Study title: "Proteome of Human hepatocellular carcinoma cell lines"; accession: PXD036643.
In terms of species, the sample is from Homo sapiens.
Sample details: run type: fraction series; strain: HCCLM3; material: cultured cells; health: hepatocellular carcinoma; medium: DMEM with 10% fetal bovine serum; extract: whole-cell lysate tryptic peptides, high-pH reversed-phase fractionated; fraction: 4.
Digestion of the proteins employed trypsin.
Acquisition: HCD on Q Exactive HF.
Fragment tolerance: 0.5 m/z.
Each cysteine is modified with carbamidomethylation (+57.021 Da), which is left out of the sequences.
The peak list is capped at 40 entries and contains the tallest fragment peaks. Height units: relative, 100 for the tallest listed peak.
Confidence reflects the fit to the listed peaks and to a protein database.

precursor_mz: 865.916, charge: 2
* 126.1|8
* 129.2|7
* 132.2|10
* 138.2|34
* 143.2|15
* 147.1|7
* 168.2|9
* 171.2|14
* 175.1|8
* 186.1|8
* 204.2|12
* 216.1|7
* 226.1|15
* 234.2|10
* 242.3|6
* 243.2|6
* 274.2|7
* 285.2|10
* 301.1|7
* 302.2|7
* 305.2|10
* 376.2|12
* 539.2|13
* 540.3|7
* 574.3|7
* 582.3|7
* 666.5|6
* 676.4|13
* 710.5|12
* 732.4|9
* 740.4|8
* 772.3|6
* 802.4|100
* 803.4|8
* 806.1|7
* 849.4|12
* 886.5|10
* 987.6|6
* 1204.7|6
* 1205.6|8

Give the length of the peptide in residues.
Peptide length = 16 residues.

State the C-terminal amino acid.
It is lysine (K).

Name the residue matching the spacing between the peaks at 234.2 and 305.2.
Gap 71.0: alanine (A), residue mass 71.0.

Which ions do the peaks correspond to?
y1	147.1
y2	234.2
y3	305.2
y4	376.2
y5	539.2
y6	676.4
y8	886.5
y9	987.6
y10^2	574.3
y11	1204.7
b2	171.2
b3	285.2
y1-18	129.2
a2	143.2

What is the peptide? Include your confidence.
AVNQNGCTPLHYAASK
Probability correct: 99%

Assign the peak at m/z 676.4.
m/z 676.4 = y6; the last 6 residues (HYAASK), charge 1+.

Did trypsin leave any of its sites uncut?
No site was missed.

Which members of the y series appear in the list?
y1, y2, y3, y4, y5, y6, y8, y9, y10 and y11.